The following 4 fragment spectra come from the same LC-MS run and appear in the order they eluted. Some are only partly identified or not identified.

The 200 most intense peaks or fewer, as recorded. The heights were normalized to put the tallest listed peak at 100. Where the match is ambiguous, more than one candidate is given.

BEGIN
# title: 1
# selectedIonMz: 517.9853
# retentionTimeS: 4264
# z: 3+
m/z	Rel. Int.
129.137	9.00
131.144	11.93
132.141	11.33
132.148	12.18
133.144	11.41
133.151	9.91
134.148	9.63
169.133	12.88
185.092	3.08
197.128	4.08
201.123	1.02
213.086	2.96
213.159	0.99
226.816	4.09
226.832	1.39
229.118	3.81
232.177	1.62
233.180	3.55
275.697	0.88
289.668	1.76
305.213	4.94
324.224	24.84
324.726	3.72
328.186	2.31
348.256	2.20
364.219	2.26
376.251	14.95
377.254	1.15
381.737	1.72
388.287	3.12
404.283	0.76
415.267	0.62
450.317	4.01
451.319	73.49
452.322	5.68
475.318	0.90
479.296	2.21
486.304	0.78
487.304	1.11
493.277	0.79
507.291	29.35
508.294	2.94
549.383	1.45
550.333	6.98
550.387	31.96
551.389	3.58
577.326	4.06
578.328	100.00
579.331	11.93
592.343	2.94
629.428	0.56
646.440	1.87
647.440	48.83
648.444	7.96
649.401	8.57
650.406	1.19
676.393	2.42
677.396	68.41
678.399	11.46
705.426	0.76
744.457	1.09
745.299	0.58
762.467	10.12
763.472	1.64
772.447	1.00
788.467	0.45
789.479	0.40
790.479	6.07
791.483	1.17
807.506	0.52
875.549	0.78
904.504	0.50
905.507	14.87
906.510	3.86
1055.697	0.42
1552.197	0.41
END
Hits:
1. [+304.2071]-AMAVIDPVK[+304.2071] - 0.99
Identified fragments: b3+ 578.328 | y1+ 451.319 | b4+ 677.396 | y3+ 647.440 | y2+ 550.387 | b2+ 507.291 | y3++ 324.224 | b1+ 376.251 | b6+ 905.507 | int PV-CO 169.133 | reporter ion 132.148 | b3+ M+1 579.331 | reporter ion 131.144 | b4+ M+1 678.399 | reporter ion 133.144 | reporter ion 132.141 | y4+ 762.467 | reporter ion 133.151 | reporter ion 134.148 | reporter ion 129.137 | a4+ 649.401 | y3+ M+1 648.444 | a3+ 550.333 | b5+ 790.479 | y1+ M+1 452.322 | whole tag 305.213 | int PV 197.128 | b6+ M+1 906.510 | int ID 229.118 | y3++ M+1 324.726 | y2+ M+1 551.389 | int DP-CO 185.092 | int DP 213.086 | b2+ M+1 508.294 | int VID 328.186 | a2+ 479.296 | a1+ 348.256 | y4++ 381.737 | y4+ M+1 763.472 | a4+ M+1 650.406 | b5+ M+1 791.483 | b1+ M+1 377.254 | y4-H2O+ 744.457 | int ID-CO 201.123 | int VI 213.159 | y2++ 275.697 | y5+ 875.549 | y3-H2O+ 629.428

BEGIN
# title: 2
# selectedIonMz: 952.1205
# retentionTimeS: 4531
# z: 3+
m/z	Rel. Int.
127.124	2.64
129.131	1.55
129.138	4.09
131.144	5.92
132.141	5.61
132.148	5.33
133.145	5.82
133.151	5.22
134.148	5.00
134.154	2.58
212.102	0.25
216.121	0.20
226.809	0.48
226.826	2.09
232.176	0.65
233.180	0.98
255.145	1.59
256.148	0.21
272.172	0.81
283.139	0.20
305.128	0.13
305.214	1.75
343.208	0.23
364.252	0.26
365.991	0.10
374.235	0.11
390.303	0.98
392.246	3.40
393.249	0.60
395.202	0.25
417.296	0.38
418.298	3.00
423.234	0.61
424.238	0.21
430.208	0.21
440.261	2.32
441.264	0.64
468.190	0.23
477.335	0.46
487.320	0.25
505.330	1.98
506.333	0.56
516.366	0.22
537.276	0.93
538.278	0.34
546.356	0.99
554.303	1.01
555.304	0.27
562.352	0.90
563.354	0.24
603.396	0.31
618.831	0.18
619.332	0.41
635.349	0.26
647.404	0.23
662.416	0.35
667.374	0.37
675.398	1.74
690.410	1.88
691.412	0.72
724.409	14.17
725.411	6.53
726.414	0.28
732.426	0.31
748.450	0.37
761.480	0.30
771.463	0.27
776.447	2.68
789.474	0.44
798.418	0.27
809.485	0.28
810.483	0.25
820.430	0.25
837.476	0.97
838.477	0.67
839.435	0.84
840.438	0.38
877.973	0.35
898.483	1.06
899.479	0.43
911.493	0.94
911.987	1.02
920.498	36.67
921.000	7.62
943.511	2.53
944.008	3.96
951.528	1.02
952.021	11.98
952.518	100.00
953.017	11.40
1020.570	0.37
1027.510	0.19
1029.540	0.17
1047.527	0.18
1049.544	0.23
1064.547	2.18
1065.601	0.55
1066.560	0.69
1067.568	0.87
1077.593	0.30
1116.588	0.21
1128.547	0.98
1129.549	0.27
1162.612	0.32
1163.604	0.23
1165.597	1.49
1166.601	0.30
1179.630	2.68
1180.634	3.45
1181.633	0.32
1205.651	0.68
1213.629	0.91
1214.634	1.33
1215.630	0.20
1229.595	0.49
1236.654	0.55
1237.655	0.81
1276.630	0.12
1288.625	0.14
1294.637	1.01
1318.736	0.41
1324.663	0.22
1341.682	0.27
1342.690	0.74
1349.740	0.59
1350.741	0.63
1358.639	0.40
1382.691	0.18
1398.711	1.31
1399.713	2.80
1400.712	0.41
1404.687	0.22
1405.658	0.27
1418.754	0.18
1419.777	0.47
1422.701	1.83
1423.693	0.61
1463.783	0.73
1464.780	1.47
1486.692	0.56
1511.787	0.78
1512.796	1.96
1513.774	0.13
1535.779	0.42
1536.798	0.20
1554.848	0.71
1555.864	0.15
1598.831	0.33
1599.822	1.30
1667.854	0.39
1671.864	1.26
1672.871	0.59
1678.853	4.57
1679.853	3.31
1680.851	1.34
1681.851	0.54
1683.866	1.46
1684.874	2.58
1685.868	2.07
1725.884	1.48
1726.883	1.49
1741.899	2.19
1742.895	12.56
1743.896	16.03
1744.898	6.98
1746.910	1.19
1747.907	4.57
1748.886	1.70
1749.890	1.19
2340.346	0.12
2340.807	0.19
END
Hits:
1. [+304.2071]-SFGAMQTFNSSEM[+15.9949]SAPQMQSVLR - 0.20
2. [+304.2071]-SFGAMQTFNSSEMSAPQM[+15.9949]QSVLR - 0.20
3. [+304.2071]-SFGAM[+15.9949]QTFNSSEMSAPQMQSVLR - 0.20
4. none of these - 0.40
Positional isomers that this scan does not fully resolve.
Identified fragments, taking the likeliest candidate: reporter ion 131.144 | reporter ion 133.145 | reporter ion 132.141 | reporter ion 132.148 | reporter ion 133.151 | reporter ion 134.148 | reporter ion 129.138 | b1+ 392.246 | reporter ion 127.124 | reporter ion 134.154 | whole tag 305.214 | reporter ion 129.131 | b1+ M+1 393.249 | b10-NH3+ 1358.639 | b4+ 667.374 | b5+ 798.418 | a1+ 364.252 | y10+ 1116.588 | b7+ 1027.510 | y9+ 1029.540 | b9+ 1288.625
Likely interfering peptide: [+304.2071]-SLGQFNLDGINPAPR (2+, m/z 952.02): y2+ 272.172 | y3+ 343.208 | y4+ 440.261 | b2+ 505.330 | y5+ 554.303 | b3+ 562.352 | b4+ 690.410 | y7+ 724.409 | b5+ 837.476 | y8+ 839.435 | b6+ 951.528 | y9+ 952.518 | y10+ 1066.560 | b8+ 1179.630 | y11+ 1213.629 | b9+ 1236.654 | y12+ 1341.682 | b10+ 1349.740 | y13+ 1398.711 | b11+ 1463.783 | y14+ 1511.787

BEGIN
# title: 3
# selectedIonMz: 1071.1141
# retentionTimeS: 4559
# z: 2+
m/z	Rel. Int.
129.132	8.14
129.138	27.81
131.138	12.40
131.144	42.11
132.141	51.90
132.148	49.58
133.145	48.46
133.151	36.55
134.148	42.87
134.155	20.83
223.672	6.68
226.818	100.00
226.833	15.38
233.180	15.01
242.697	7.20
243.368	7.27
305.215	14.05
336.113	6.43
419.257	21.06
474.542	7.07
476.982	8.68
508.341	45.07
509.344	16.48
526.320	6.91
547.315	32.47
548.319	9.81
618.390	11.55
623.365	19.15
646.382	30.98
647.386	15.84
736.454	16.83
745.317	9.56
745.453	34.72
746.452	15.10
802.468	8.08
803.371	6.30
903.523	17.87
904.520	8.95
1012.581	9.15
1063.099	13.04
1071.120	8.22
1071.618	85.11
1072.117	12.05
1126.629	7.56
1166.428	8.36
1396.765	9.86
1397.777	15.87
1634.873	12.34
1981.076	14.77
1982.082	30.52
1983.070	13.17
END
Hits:
1. [+304.2071]-NQVVGTINFQLDGK[+304.2071] - 0.99
Identified fragments: reporter ion 132.141 | reporter ion 132.148 | reporter ion 133.145 | y2+ 508.341 | reporter ion 134.148 | reporter ion 131.144 | reporter ion 133.151 | b4+ 745.453 | b2+ 547.315 | b3+ 646.382 | reporter ion 129.138 | b1+ 419.257 | reporter ion 134.155 | y3+ 623.365 | b6+ 903.523 | y4+ 736.454 | y2+ M+1 509.344 | y10+ M+1 1397.777 | b3+ M+1 647.386 | b4+ M+1 746.452 | whole tag 305.215 | reporter ion 131.138 | a3+ 618.390 | y10+ 1396.765 | b2+ M+1 548.319 | b6+ M+1 904.520 | reporter ion 129.132 | b5+ 802.468

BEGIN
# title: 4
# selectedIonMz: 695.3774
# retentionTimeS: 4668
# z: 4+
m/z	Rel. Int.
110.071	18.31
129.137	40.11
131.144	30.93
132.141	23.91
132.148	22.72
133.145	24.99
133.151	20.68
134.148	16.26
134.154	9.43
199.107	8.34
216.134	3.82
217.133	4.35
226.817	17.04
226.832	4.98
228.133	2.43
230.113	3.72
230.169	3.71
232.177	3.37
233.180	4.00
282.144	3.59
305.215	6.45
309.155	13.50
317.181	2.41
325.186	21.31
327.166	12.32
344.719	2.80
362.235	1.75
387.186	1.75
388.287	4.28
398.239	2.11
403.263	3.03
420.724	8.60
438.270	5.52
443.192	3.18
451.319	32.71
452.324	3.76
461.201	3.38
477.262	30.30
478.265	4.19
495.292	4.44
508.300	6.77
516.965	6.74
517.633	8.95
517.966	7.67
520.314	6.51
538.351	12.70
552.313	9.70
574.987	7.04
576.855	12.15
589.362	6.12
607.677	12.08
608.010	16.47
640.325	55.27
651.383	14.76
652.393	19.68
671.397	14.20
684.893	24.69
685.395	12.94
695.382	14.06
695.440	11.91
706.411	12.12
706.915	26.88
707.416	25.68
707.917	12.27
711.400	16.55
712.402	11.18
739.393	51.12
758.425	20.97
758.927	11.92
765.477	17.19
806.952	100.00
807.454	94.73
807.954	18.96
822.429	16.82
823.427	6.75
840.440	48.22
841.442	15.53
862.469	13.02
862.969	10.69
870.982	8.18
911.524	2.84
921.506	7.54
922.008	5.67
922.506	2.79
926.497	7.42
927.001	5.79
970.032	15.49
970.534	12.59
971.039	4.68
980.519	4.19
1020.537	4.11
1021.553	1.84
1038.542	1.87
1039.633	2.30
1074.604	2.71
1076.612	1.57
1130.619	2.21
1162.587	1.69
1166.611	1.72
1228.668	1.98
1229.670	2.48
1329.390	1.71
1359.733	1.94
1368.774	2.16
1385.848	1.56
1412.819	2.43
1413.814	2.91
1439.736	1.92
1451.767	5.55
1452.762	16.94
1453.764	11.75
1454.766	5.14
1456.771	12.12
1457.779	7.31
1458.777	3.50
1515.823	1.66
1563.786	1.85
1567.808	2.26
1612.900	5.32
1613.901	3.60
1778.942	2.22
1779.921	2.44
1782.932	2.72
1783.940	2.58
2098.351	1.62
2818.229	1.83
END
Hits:
1. [+304.2071]-GDYVTPTQPFSELSFRPTK[+304.2071] - 0.99
Identified fragments: y11++ 806.952 | y11++ M+1 807.454 | b3+ 640.325 | b4+ 739.393 | b5+ 840.440 | reporter ion 129.137 | y1+ 451.319 | reporter ion 131.144 | b2+ 477.262 | reporter ion 133.145 | y9++ 684.893 | reporter ion 132.141 | reporter ion 132.148 | y10++ 758.425 | reporter ion 133.151 | y11++ M+2 807.954 | b5-H2O+ 822.429 | a4+ 711.400 | reporter ion 134.148 | b5+ M+1 841.442 | y14++ 970.032 | precursor++++ 695.382 | int PTQ-H2O 309.155 | y12-NH3++ 862.469 | y9++ M+1 685.395 | y14++ M+1 970.534 | int PTQ 327.166 | y7++ 576.855 | y10++ M+1 758.927 | a4+ M+1 712.402 | y12-NH3++ M+1 862.969 | reporter ion 134.154 | int TP 199.107 | y12++ 870.982 | y13++ 921.506 | b5-H2O+ M+1 823.427 | y6++ 520.314 | whole tag 305.215 | y13++ M+1 922.008 | y11+ 1612.900 | y14++ M+2 971.039 | b2+ M+1 478.265 | b7-H2O+ 1020.537 | y1+ M+1 452.324 | int TQ 230.113 | y11+ M+1 1613.901 | int PFSE 461.201 | y4++ 403.263 | y13++ M+2 922.506 | y9+ 1368.774 | b7+ 1038.542 | b1+ 362.235

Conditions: Protease used: trypsin. MS instrument: Orbitrap Fusion Lumos.